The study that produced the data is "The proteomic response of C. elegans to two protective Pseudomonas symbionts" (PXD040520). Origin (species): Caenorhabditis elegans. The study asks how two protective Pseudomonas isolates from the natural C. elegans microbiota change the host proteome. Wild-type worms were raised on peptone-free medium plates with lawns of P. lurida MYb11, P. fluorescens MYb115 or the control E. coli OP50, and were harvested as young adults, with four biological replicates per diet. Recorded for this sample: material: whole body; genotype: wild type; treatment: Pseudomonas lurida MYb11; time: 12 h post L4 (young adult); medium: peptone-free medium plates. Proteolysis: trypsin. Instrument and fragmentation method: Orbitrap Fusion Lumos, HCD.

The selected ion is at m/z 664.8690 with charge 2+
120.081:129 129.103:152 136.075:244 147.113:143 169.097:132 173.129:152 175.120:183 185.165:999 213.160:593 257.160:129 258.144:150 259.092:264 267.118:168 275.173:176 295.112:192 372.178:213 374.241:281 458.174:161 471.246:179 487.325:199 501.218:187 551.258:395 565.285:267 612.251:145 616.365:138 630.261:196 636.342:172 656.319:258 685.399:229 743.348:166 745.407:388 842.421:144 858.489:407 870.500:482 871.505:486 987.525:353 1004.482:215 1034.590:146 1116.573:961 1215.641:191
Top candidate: IVEEIEEIVQK
Certainty: 0.99
Mods: none
Molecular formula: C59H101N13O21
Monoisotopic mass: 1327.7235 Da
Matched intensity: 58%
Backbone bonds with an ion: 10 of 10
Protein's organism: Caenorhabditis elegans
Precursor neutral mass: 1327.723 Da
Residues whose order the peaks leave open: none
Ion assignments:
120.081 129 unknown
129.103 152 y1-H2O
136.075 244 unknown
147.113 143 y1
169.097 132 unknown
173.129 152 unknown
175.120 183 unknown
185.165 999 a2
213.160 593 b2
257.160 129 y2-H2O
258.144 150 y2-NH3
259.092 264 internal EE
267.118 168 unknown
275.173 176 y2
295.112 192 unknown
372.178 213 internal EEI
374.241 281 y3
458.174 161 unknown
471.246 179 b4
487.325 199 y4
501.218 187 internal EEIE
551.258 395 unknown
565.285 267 unknown
612.251 145 unknown
616.365 138 y5
630.261 196 unknown
636.342 172 unknown
656.319 258 unknown
685.399 229 unknown
743.348 166 unknown
745.407 388 y6
842.421 144 b7
858.489 407 y7
870.500 482 unknown
871.505 486 unknown
987.525 353 y8
1004.482 215 unknown
1034.590 146 unknown
1116.573 961 y9
1215.641 191 y10